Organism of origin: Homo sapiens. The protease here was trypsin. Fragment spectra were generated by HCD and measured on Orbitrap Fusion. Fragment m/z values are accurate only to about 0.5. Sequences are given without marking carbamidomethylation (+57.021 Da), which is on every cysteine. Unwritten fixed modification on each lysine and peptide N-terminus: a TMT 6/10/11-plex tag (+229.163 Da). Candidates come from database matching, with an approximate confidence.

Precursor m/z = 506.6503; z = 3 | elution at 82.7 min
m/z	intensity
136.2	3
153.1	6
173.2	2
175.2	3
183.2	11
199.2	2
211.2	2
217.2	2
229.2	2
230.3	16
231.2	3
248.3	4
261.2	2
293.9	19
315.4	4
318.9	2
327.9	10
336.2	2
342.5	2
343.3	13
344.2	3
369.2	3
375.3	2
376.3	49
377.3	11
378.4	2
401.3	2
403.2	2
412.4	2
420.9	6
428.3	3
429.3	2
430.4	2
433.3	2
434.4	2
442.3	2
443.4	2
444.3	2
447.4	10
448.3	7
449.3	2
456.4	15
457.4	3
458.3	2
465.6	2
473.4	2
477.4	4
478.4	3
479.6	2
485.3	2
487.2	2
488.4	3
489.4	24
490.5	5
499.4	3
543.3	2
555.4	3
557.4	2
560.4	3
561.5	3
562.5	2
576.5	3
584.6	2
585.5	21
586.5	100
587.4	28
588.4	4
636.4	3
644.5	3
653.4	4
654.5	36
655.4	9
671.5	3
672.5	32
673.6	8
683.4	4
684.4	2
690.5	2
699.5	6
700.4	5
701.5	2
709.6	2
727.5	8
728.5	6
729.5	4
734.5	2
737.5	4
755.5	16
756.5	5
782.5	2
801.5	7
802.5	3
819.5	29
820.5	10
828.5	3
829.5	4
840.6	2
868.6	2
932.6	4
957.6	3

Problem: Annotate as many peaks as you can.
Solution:
- 586.5: y3
- 376.3: y1
- 654.5: b4-H2O
- 672.5: b4
- 819.5: b5
- 587.4: y3 13C
- 489.4: y2
- 585.5: b3
- 293.9: y3^2+
- 456.4: b2
- 343.3: b1
- 377.3: y1 13C
- 820.5: b5 13C
- 327.9: b4-H2O^2+
- 655.4: b4-H2O 13C
- 673.6: b4 13C
- 801.5: b5-H2O
- 699.5: y4
- 490.5: y2 13C
- 932.6: b6
- 315.4: a1
- 457.4: b2 13C
- 802.5: b5-H2O 13C
- 557.4: a3

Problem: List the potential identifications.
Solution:
  LLESM(ox)IPIK - 99%

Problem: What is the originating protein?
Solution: Protein YIPF3 (YIPF3, Q9GZM5), residues 133 to 141.

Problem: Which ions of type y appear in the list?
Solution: y1, y2, y3 and y4.

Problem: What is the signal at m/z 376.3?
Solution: Identity of m/z 376.3: y1 - the last residue (K), charge 1+.